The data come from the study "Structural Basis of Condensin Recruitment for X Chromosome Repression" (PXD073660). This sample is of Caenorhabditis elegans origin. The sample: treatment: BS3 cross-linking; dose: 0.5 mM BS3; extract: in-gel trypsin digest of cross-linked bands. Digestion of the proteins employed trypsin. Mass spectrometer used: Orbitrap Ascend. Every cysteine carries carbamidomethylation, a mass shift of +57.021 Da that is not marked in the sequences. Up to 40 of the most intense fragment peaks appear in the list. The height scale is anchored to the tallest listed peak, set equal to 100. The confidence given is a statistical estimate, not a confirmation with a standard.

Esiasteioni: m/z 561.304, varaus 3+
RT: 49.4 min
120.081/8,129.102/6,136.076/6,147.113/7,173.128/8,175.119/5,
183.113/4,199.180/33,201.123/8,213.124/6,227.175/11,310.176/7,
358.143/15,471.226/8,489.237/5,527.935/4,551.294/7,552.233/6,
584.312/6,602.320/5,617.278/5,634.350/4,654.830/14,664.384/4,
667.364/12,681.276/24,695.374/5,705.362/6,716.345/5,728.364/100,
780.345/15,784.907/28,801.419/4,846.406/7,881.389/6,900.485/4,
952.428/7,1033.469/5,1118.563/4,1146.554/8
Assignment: ILFS[Formyl]DRNISGQIYK - 0.35
Measured neutral mass: 1680.890 Da
Marked peaks:
120.081/8 imm. F,129.102/6 y1-H2O+,136.076/6 imm. Y,147.113/7 y1+,173.128/8 internal-IS-CO,175.119/5 ?,
183.113/4 internal-IS-H2O,199.180/33 a2+,201.123/8 internal-IS,213.124/6 ?,227.175/11 b2+,310.176/7 y2+,
358.143/15 ?,471.226/8 ?,489.237/5 ?,527.935/4 ?,551.294/7 ?,552.233/6 ?,
584.312/6 ?,602.320/5 ?,617.278/5 ?,634.350/4 ?,654.830/14 y11++,664.384/4 ?,
667.364/12 ?,681.276/24 ?,695.374/5 y6+,705.362/6 ?,716.345/5 ?,728.364/100 y12++,
780.345/15 ?,784.907/28 y13++,801.419/4 ?,846.406/7 ?,881.389/6 ?,900.485/4 ?,
952.428/7 ?,1033.469/5 ?,1118.563/4 ?,1146.554/8 ?